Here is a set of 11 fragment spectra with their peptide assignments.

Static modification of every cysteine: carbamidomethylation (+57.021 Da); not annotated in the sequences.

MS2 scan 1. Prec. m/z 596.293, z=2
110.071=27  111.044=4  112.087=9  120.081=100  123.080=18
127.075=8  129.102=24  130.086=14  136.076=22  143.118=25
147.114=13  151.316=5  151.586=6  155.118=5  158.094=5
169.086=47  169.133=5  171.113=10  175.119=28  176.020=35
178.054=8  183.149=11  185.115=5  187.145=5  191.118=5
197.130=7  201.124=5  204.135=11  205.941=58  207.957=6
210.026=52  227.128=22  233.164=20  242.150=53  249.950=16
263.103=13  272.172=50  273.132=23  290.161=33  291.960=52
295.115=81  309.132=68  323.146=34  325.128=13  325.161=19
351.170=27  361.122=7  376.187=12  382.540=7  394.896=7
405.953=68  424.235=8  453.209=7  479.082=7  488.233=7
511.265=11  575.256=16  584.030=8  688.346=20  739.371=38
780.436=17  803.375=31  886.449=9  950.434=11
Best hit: AGLFDISHM(ox)GK, confident, 99%
Identified fragments: {"120.081": "F immonium", "242.150": "b3", "739.371": "y7-CH4SO", "803.375": "y7", "351.170": "y3", "110.071": "H immonium", "129.102": "y1-H2O", "688.346": "y6", "575.256": "y5", "130.086": "y1-NH3", "147.114": "y1", "376.187": "internal-LFD", "950.434": "y8", "204.135": "y2", "511.265": "y5-CH4SO", "886.449": "y8-CH4SO", "424.235": "y4-CH4SO", "453.209": "internal-DISH", "488.233": "y4"}

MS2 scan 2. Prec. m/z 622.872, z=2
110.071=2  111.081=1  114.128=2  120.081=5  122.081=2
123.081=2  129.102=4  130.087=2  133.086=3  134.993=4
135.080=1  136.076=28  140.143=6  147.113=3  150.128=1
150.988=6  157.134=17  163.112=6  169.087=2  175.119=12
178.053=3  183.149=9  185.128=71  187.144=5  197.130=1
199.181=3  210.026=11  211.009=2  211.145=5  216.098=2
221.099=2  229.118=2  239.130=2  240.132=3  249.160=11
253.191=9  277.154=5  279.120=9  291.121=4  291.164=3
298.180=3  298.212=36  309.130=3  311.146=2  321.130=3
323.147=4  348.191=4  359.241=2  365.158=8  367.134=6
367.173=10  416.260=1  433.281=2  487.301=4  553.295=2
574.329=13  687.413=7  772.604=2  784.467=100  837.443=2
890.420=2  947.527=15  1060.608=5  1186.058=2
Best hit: IALYPLSAGAIR, confident, 99%
Identified fragments: {"784.467": "y8", "185.128": "b2", "298.212": "b3", "136.076": "Y immonium", "157.134": "a2", "947.527": "y9", "574.329": "y6", "175.119": "y1", "249.160": "internal-LY-CO", "183.149": "internal-PL-CO", "687.413": "y7", "1060.608": "y10", "211.145": "internal-PL", "277.154": "internal-LY", "487.301": "y5", "348.191": "internal-ALY", "216.098": "internal-SAG", "359.241": "y3", "416.260": "y4"}

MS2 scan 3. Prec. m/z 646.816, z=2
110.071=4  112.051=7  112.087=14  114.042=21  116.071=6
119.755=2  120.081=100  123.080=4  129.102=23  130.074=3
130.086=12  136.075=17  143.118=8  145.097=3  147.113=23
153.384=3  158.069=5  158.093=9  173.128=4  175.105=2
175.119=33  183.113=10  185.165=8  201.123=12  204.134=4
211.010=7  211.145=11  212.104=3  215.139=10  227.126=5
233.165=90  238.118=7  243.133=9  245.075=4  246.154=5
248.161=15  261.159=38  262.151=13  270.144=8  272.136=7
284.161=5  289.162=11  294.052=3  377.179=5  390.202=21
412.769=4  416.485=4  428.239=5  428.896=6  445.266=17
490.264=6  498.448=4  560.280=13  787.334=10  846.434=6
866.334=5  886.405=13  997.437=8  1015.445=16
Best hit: FLEVDEDRNR, confident, 99%
Identified fragments: {"120.081": "F immonium", "233.165": "a2", "261.159": "b2", "175.119": "y1", "390.202": "b3", "445.266": "y3", "1015.445": "y8-NH3", "112.087": "R-NH3 immonium", "886.405": "y7-NH3", "289.162": "y2", "787.334": "y6-NH3", "215.139": "internal-LE-CO", "158.093": "y1-NH3", "243.133": "internal-LE", "272.136": "y2-NH3", "428.239": "y3-NH3", "245.075": "internal-DE"}

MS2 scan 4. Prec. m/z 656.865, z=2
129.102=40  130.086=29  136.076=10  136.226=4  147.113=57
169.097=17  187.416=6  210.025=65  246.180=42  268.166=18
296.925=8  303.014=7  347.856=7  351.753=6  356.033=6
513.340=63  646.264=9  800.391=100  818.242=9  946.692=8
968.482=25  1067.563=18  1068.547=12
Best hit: QALRDTDPAVVK, fairly confident, 90%
Identified fragments: {"800.391": "b7", "513.340": "y5", "147.113": "y1", "246.180": "y2", "129.102": "y1-H2O", "130.086": "y1-NH3", "968.482": "b9", "1067.563": "b10", "268.166": "internal-PAV", "169.097": "internal-PA"}

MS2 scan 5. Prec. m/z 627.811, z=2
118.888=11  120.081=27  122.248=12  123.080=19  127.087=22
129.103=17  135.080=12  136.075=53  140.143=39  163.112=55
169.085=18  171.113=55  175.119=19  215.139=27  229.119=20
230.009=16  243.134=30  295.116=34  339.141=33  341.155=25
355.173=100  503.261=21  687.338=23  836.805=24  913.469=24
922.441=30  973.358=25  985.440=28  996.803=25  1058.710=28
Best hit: IGVSFDVQSM(ox)R, fairly confident, 90%
Identified fragments: {"171.113": "b2", "985.440": "y8", "120.081": "F immonium", "687.338": "y6-CH4SO", "175.119": "y1"}

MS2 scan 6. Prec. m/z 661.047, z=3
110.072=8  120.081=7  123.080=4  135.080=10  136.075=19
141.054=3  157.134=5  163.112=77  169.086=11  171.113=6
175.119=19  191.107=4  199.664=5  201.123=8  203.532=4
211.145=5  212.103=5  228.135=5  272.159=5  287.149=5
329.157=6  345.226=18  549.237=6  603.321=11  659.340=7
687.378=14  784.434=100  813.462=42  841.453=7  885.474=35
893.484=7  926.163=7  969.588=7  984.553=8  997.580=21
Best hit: FRPTTPILAVTPNIDVAR, fairly confident, 90%
Identified fragments: {"784.434": "y7", "813.462": "b7", "885.474": "y8", "997.580": "b9", "175.119": "y1", "345.226": "y3", "687.378": "y6", "603.321": "b5", "201.123": "internal-VT", "984.553": "y9", "120.081": "F immonium", "969.588": "a9", "171.113": "internal-AV", "287.149": "b2-NH3", "212.103": "internal-PN", "211.145": "internal-PI", "272.159": "internal-AVT", "228.135": "internal-NI"}

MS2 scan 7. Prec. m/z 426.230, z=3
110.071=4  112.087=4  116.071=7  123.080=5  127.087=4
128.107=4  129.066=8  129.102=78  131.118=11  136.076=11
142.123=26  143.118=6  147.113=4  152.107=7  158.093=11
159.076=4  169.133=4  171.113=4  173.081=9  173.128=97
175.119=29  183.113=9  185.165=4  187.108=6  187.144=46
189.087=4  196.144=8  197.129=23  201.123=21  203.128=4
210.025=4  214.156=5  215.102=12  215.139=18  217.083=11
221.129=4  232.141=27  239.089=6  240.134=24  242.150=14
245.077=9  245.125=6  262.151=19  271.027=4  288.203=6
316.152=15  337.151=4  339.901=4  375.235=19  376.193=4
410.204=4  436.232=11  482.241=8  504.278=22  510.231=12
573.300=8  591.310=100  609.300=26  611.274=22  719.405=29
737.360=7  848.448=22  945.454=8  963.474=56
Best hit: ITVDEKSELSR, confident, 99%
Identified fragments: {"591.310": "y5", "173.128": "internal-TV-CO", "963.474": "y8", "187.144": "a2", "175.119": "y1", "719.405": "y6", "197.129": "b2-H2O", "504.278": "y4", "848.448": "y7", "201.123": "internal-TV", "375.235": "y3", "262.151": "y2", "215.139": "b2", "316.152": "internal-TVD", "215.102": "internal-VD", "158.093": "y1-NH3", "217.083": "internal-SE", "183.113": "internal-TV-H2O", "245.077": "internal-DE", "573.300": "y5-H2O", "482.241": "y8^2", "187.108": "internal-VD-CO", "245.125": "y2-NH3", "112.087": "R-NH3 immonium", "189.087": "internal-SE-CO"}

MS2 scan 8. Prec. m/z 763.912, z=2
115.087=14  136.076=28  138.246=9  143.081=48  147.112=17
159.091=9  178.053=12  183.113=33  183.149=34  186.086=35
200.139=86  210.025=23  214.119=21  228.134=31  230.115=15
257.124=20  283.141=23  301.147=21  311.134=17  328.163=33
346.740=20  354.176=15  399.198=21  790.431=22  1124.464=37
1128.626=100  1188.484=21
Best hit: AAANAPIQGSSADIIK, fairly confident, 90%
Identified fragments: {"1128.626": "y11", "143.081": "b2", "328.163": "b4", "283.141": "internal-NAP", "790.431": "y8", "399.198": "b5", "214.119": "b3", "257.124": "internal-AAN", "147.112": "y1", "311.134": "b4-NH3", "354.176": "internal-ANAP", "115.087": "a2"}

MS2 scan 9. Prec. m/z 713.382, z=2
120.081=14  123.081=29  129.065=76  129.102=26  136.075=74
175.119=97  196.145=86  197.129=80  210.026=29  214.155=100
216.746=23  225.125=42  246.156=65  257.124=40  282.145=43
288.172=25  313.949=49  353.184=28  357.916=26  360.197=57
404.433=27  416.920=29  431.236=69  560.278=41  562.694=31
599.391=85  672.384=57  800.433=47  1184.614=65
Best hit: QIGAQQQQLANAR, confident, 99%
Identified fragments: {"214.155": "a2", "175.119": "y1", "129.065": "internal-GA", "431.236": "y4", "1184.614": "y11", "246.156": "y2", "360.197": "y3", "672.384": "y6", "800.433": "y7", "282.145": "b3-NH3", "225.125": "b2-NH3", "257.124": "internal-QQ", "353.184": "b4-NH3"}

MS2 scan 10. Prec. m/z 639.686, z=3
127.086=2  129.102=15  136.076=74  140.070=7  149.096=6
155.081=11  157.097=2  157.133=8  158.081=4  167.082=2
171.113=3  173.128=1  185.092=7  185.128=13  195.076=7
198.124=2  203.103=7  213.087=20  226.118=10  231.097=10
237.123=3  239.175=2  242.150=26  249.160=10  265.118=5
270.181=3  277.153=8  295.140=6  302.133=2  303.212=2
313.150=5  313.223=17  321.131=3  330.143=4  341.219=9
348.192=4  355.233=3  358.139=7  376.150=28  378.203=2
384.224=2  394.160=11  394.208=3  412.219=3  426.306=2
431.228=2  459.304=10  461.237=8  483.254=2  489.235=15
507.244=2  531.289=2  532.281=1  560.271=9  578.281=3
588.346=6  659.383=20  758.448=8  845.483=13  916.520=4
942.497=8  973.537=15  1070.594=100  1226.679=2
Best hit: ETYLALGVPGASVAEGVRK, confident, 99%
Identified fragments: {"1070.594": "y11", "136.076": "Y immonium", "376.150": "b3-H2O", "242.150": "internal-ALG", "659.383": "y6", "213.087": "b2-H2O", "973.537": "y10", "129.102": "y1-H2O", "489.235": "b4-H2O", "185.128": "internal-LA", "845.483": "y8", "394.160": "b3", "155.081": "internal-PG", "226.118": "internal-PGA", "459.304": "y4", "231.097": "b2", "249.160": "internal-YL-CO", "341.219": "internal-ALGV", "560.271": "b5-H2O", "157.133": "internal-LA-CO", "758.448": "y7", "277.153": "internal-YL", "203.103": "a2", "588.346": "y5", "313.150": "internal-PGAS", "265.118": "internal-TY", "916.520": "y9", "348.192": "internal-YLA", "412.219": "internal-PGASV", "237.123": "internal-TY-CO", "171.113": "internal-LG", "270.181": "internal-LGV", "578.281": "b5", "355.233": "internal-LALG", "303.212": "y2", "157.097": "internal-GV", "378.203": "internal-TYL", "507.244": "b4", "127.086": "internal-PG-CO", "483.254": "internal-PGASVA", "1226.679": "y13"}

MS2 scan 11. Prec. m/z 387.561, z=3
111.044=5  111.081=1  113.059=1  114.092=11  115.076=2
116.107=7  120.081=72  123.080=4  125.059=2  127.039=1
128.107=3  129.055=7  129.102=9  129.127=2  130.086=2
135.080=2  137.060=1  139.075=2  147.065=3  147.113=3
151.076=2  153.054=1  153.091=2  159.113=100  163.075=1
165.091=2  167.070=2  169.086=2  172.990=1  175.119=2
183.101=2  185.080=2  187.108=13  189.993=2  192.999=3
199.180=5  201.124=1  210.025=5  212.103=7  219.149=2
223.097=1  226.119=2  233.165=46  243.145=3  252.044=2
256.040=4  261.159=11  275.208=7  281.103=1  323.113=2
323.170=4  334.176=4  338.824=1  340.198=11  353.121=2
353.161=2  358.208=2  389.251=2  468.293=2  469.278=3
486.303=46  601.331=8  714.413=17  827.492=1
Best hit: SVFIIDPNKK, confident, 99%
Identified fragments: {"159.113": "a2", "120.081": "F immonium", "233.165": "internal-FI-CO", "486.303": "y4", "714.413": "y6", "187.108": "b2", "261.159": "internal-FI", "340.198": "internal-PNK", "129.102": "y1-H2O", "601.331": "y5", "212.103": "internal-PN", "275.208": "y2", "334.176": "b3", "243.145": "internal-NK", "469.278": "y4-NH3", "147.113": "y1", "389.251": "y3", "468.293": "y4-H2O", "130.086": "y1-NH3", "827.492": "y7"}

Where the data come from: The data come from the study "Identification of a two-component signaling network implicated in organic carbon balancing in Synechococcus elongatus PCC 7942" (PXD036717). The sample material stems from Synechococcus elongatus PCC 7942 = FACHB-805. Protease: trypsin. Analysis was carried out on Q Exactive. Peaks come from MaxQuant's processed lists, in which most multiply charged fragments are given as 1+.